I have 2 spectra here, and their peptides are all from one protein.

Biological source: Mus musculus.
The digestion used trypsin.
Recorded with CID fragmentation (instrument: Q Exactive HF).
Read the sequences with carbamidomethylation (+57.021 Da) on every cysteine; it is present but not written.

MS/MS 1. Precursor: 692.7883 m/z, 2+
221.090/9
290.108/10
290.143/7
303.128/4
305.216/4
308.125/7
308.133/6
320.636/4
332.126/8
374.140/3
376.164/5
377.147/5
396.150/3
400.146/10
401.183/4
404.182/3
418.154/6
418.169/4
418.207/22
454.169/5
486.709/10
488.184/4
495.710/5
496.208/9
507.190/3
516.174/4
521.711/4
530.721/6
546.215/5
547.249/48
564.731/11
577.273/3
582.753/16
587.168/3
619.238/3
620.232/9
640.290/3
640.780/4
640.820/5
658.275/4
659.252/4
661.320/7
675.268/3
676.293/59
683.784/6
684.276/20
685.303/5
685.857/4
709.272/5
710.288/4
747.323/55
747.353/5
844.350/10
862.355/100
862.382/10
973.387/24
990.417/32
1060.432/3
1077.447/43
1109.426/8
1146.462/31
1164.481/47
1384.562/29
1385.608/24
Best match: GYSSQDAEEQDR [secure, 99%]
What each peak is: y7+ 862.355, y5+ 676.293, y6+ 747.323, y4+ 547.249, y10+ 1164.481, y9+ 1077.447, y8+ 990.417, y10-H2O+ 1146.462, prec+ 1384.562, y8-NH3+ 973.387, y3+ 418.207, prec-NH3++ 684.276, y10++ 582.753, y7-H2O+ 844.350, y8-H2O++ 486.709, b2+ 221.090, b6-H2O+ 620.232, b3+ 308.125, y2+ 290.143, prec-H2O++ 683.784, y9-NH3++ 530.721, b7+ 709.272, y8++ 495.710, b4-H2O+ 377.147, int SSQ 303.128, y3-NH3+ 401.183, y5-H2O+ 658.275, y9-NH3+ 1060.432

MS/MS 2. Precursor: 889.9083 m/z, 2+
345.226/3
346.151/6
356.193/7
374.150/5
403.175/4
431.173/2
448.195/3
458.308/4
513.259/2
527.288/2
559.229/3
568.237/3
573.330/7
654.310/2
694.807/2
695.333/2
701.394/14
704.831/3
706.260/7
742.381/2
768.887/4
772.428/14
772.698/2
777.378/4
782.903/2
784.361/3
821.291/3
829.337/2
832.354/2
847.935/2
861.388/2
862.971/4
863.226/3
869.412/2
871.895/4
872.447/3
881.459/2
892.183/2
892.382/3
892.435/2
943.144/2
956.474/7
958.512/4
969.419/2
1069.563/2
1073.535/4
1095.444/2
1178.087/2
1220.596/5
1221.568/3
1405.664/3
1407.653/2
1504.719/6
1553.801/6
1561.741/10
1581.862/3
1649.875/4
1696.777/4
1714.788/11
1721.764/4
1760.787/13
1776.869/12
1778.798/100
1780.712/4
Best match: GCGVGQM(+15.99)DWAQDLGLR [secure, 99%]
What each peak is: prec+ 1778.798, y7+ 772.428, y6+ 701.394, y14+ 1561.741, y5+ 573.330, b7+ 706.260, y13+ 1504.719, a4+ 346.151, b4+ 374.150, y4+ 458.308, y9+ 1073.535, a5+ 403.175, y15+ 1721.764, y8+ 958.512, y12+ 1405.664, y3+ 345.226, b6+ 559.229, b8+ 821.291, b5+ 431.173, y12-NH3++ 694.807, y15++ 861.388

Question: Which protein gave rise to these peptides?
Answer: 182 kDa tankyrase-1-binding protein (Tnks1bp1, P58871).